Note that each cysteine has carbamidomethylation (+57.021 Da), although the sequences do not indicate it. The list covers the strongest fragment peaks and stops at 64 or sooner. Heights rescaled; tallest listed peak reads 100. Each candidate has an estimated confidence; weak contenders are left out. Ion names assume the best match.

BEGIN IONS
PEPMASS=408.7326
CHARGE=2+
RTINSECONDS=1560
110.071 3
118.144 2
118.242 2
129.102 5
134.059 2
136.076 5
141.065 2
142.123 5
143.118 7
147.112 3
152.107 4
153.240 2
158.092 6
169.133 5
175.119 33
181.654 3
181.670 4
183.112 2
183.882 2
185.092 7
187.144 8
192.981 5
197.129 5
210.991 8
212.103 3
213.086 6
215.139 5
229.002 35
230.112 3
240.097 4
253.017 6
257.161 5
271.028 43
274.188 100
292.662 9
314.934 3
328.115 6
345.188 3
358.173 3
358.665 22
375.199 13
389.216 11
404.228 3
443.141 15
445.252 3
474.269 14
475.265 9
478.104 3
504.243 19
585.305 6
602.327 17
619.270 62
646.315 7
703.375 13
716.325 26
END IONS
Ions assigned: 175.12 is y1; 375.20 is y3; 474.27 is y4; 602.33 is y5; 703.38 is y6; 215.14 is b2; 158.09 is y1-NH3; 358.17 is y3-NH3; 585.31 is y5-NH3; 292.66 is y5-H2O 2+; 197.13 is b2-H2O; 187.14 is a2
Ranking:
* LTQVAER	very strong
PTMs: none; Elemental formula: C34H61N11O12; Calculated monoisotopic mass: 815.4501 Da; Explained intensity: 22%; Bond coverage: 5 of 6; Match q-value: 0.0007; Protein: Nucleotidyl transferase AbiEii/AbiGii toxin family protein (Rv1045, P96356); Protein positions: 19-25; Protein's organism: Mycobacterium tuberculosis; Stretches of unproven order: A5-E6
Likely co-fragmented peptide: VPDDDVR/2 at m/z 408.20, with 274.19 is y2; 389.22 is y3; 504.24 is y4; 619.27 is y5; 716.33 is y6

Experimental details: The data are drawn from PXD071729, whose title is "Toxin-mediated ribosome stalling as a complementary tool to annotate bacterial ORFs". Biological source: Mycobacterium tuberculosis H37Rv. Digestion of the proteins employed trypsin. Measurements were performed with Orbitrap Eclipse as the instrument.